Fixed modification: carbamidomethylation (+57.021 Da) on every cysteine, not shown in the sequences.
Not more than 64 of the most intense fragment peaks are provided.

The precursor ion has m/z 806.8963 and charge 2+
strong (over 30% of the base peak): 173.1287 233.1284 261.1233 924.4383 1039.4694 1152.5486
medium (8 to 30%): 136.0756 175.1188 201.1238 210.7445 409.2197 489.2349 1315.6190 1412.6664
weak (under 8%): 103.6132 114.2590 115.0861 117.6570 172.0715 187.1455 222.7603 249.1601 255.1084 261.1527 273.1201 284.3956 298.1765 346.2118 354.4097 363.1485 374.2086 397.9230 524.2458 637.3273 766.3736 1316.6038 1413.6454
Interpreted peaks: 175.1188 y1 +R; 409.2197 y3 +YA; 524.2458 y4 +D; 637.3273 y5 +L; 766.3736 y6 +E; 924.4383 y8 +GT; 1039.4694 y9 +D; 1152.5486 y10 +I; 1315.6190 y11 +Y; 1412.6664 y12 +P; 201.1238 b2 +SL; 298.1765 b3 +P; 173.1287 a2; 233.1284 int(PY-CO); 261.1233 int(PY); 374.2086 int(LPY); 489.2349 int(PYID); 136.0756 imm(Y)
Candidate: SLPYIDGTELDYAR (99%)
Mods: none | Chemical formula: C72H109N17O25 | Theoretical neutral mass: 1611.7781 Da | Error: -0.0 ppm | Cleavages seen: 10 of 13 | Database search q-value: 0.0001 | Source protein: Iron-binding protein IscA (iscA, Q0KCH0) | Position in protein: 67-80 | Observed mass: 1611.778 Da

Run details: Source species: Cupriavidus necator H16. Sample conditions: strain: Re2058/pCB113 (derived from H16); material: promoter pull-down eluate from crude protein extract; medium: mineral salts medium with canola oil and urea; treatment: promoter DNA pull-down. Digestion of the proteins employed trypsin. For these measurements the instrument was Q Exactive HF. These are deconvoluted peaks, so an ion of higher charge, the precursor included, can appear at its 1+ m/z.